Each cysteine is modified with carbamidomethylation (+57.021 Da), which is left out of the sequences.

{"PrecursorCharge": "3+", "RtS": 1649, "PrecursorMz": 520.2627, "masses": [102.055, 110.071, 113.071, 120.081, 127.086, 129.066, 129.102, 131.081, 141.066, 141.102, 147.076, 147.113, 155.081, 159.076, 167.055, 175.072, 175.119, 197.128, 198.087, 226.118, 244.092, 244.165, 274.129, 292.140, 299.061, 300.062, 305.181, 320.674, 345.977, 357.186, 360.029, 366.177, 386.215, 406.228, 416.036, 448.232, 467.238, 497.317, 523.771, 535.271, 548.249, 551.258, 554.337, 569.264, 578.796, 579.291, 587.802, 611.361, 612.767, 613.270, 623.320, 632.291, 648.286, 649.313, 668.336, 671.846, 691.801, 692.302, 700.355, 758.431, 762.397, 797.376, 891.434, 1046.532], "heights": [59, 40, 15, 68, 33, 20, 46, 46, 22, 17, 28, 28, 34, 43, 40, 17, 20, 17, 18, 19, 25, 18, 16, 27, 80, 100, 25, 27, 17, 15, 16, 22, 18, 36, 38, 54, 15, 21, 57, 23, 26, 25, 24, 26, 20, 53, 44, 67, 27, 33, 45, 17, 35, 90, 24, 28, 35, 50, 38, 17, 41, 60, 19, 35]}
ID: ISHGSSVEINETGTK
Estimated confidence: 99%
PTMs: none | Elemental formula: C64H107N19O26 | Error: +1.8 ppm | Explained intensity: 26% | Backbone bonds with an ion: 8 of 14 | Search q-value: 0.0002 | From protein: RNA 3'-terminal phosphate cyclase domain-containing protein (AXG93_3437s1010, A0A176W071) | Organism: Marchantia polymorpha | Residues whose order the peaks leave open: I1-S6, G13-T14
Annotated peaks: 102.055 is Imm-E, 110.071 is Imm-H, 129.102 is y1-18, 147.113 is y1, 305.181 is y3, 406.228 is y4, 535.271 is y5, 551.258 is b6-18, 569.264 is b6, 632.291 is y6-17, 649.313 is y6, 668.336 is b7, 762.397 is y7, 797.376 is b8, 891.434 is y8
Looks chimeric with: ASGPAQGSGSFGGPRPK [z=3] - 159.076 is b2, 244.165 is y2, 497.317 is y4, 554.337 is y5, 611.361 is y6, 758.431 is y7, 1046.532 is y11

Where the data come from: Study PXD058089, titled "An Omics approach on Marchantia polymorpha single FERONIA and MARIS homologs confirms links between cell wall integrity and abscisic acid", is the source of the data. Sample species: Marchantia polymorpha. Sample conditions: run type: fraction series; material: thallus with rhizoids; pooled conditions: Tak-1, Tak-2, Mpfer-1, Mpmri-1; extract: strong cation exchange fractionation; fraction: SCX fraction 7. The sample was digested using trypsin. Run on Q Exactive Plus, fragmented with HCD.